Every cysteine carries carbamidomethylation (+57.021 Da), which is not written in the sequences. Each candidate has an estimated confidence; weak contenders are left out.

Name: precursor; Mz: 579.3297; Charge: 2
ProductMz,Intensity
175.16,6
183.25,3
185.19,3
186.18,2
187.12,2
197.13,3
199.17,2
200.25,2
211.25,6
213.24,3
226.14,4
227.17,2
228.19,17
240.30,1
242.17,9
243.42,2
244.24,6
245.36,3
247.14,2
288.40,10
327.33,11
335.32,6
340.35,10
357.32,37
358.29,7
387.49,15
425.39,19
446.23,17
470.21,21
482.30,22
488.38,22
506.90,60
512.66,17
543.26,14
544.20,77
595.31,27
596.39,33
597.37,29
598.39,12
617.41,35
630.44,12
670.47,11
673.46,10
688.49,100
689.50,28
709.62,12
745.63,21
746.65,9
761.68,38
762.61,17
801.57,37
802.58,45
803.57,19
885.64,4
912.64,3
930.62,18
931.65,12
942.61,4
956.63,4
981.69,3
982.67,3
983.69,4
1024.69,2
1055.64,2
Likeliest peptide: not identified

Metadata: Proteolysis: trypsin. For these measurements the instrument was LTQ Orbitrap Velos. The fragment scans are low resolution (about ±0.5 m/z).